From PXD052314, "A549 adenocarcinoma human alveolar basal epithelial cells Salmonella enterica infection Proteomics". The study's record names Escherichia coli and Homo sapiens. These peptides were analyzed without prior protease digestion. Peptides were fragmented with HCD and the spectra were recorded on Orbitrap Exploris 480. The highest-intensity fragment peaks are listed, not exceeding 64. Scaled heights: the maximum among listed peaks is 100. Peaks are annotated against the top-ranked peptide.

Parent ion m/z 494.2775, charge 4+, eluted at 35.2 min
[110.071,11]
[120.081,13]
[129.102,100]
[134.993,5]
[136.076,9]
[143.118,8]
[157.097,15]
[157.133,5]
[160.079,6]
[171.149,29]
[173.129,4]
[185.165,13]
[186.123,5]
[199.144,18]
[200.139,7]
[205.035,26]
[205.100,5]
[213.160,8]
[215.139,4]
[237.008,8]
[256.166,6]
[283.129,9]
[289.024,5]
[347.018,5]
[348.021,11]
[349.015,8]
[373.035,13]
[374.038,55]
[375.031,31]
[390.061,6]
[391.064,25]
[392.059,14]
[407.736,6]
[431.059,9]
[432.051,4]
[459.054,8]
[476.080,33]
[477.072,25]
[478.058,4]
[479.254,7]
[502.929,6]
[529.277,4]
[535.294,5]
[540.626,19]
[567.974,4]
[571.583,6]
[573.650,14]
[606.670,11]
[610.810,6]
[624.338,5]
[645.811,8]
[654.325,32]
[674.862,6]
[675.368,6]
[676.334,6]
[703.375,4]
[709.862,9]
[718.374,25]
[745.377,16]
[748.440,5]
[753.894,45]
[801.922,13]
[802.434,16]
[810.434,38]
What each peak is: 129.102 a2; 136.076 imm. Y; 157.097 b2; 171.149 int VV-CO; 185.165 int VL-CO; 199.144 int VV; 200.139 int AK; 213.160 int VL; 256.166 b3; 407.736 y6²⁺; 479.254 y11³⁺; 502.929 y12³⁺; 529.277 y8²⁺; 540.626 y13³⁺; 573.650 y14³⁺; 606.670 y15³⁺; 610.810 y9²⁺; 645.811 y10-NH3²⁺; 654.325 y10²⁺; 709.862 y11-NH3²⁺; 718.374 y11²⁺; 745.377 y12-NH3²⁺; 753.894 y12²⁺; 801.922 y13-NH3²⁺; 810.434 y13²⁺
Leading candidate: GVVVLAKSYNEQRIRQN (0.99)
Modified residues: none
Molecular formula: C85H144N28O26
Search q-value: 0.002
Precursor neutral mass: 1973.081 Da
Stretches of unproven order: G1-V2, N10-E11, Q12-N17